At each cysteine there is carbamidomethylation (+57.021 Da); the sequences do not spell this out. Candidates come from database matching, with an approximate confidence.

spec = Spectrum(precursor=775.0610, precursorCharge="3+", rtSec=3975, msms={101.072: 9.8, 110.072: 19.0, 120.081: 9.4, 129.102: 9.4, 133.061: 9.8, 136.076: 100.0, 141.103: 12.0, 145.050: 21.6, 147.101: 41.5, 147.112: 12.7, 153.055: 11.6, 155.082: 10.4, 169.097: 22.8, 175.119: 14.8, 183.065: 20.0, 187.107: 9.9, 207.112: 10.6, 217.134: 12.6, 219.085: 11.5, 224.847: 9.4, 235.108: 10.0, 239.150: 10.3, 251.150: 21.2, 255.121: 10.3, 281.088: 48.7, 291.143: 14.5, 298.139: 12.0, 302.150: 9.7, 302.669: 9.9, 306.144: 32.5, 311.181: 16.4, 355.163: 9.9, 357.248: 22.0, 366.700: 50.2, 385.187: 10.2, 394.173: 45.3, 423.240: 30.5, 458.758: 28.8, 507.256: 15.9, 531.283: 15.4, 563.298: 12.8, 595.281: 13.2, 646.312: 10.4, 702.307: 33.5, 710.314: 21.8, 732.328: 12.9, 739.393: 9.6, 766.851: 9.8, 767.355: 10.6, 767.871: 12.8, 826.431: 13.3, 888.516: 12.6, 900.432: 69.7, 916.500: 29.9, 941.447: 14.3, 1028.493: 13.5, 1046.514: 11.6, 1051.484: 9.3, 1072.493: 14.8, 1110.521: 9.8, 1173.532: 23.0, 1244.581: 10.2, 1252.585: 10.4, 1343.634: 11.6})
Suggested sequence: VRPNHQLAPAEGPFVDATTM[Oxidation]R
Match probability: 0.90
Other contenders: none in contention
PTMs: oxidation on M20 | Calculated monoisotopic mass: 2322.1539 Da | Matched intensity: 26% | Protein: Uncharacterized protein (CHLRE_06g278194v5, A8J907) | Residues: 121-141 | Organism: Chlamydomonas reinhardtii | Measured neutral mass: 2322.161 Da
Assigned peaks: {"imm(Q)": 101.07, "imm(H)": 110.07, "b2-NH3^2+": 120.08, "y1": 175.12, "b2-NH3": 239.15, "internal-PAE": 298.14, "internal-GPF": 302.15, "b5^2+": 302.67, "internal-PAEG": 355.16, "b6^2+": 366.70, "b7^2+": 423.24, "b8^2+": 458.76, "y5": 595.28, "y6-CH4SO": 646.31, "y6": 710.31, "a8": 888.52, "b8": 916.50, "y10": 1110.52}
Apparently also in the isolation window: AAYATMDSTYNTLK [z=2] - y1 147.11, b3 306.14, y6 739.39, y7 826.43, y9 1072.49, y11 1244.58

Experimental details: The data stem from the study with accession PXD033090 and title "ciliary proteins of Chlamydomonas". The sample under study is from Chlamydomonas reinhardtii. Conditions of this sample: strain: 21gr (CC-1690, mt+); genotype: wild type; material: cilia. Enzyme: trypsin. MS2 spectra: HCD, acquired on Q Exactive HF.